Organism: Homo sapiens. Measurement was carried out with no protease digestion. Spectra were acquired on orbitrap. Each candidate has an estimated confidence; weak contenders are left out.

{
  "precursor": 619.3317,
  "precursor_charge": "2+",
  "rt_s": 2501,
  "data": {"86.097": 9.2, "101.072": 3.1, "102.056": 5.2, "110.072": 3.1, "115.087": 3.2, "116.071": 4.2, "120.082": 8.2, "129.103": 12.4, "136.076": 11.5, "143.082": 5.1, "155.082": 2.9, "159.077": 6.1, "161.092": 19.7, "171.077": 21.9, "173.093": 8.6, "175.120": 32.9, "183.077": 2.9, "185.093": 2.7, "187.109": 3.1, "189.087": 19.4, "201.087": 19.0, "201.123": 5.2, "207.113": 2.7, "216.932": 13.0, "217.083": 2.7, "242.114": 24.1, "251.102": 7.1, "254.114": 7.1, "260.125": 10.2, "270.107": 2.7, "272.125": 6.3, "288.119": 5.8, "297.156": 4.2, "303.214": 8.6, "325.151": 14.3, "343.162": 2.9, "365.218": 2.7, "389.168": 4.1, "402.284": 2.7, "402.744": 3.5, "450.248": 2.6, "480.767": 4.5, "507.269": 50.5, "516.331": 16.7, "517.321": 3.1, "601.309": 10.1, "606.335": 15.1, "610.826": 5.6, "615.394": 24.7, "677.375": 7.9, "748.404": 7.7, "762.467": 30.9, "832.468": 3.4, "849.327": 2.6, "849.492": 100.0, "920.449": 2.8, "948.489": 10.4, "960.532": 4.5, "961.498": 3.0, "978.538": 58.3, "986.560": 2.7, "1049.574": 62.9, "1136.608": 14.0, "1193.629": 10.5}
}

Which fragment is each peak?
175.12  y1 +R
303.21  y2 +K
402.28  y3 +V
516.33  y4 +N
615.39  y5 +V
762.47  y6 +F
849.49  y7 +S
978.54  y8 +E
1049.57  y9 +A
1136.61  y10 +S
189.09  b2 +TS
260.13  b3 +A
389.17  b4 +E
832.47  y7-NH3
960.53  y8-H2O
480.77  y8-H2O^2+
171.08  b2-H2O
242.11  b3-H2O
161.09  a2
610.83  parent-NH3^2+
159.08  int SA
173.09  int AE-CO
183.08  int AE-H2O
201.09  int AE
217.08  int ES
270.11  int SAE-H2O
288.12  int SAE
102.06  Imm-E
120.08  Imm-F

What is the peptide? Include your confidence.
TSAESFVNVKR (confidence 99%)

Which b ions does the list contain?
b2, b3 and b4.

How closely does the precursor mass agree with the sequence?
The deviation from the calculated m/z of 619.3304 is +2.1 ppm.

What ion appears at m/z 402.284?
The signal at m/z 402.284 corresponds to y3, namely the last 3 residues (VKR), charge 1+.

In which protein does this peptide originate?
Ras-related protein Rab-35 (RAB35, Q15286), residues 91 to 101.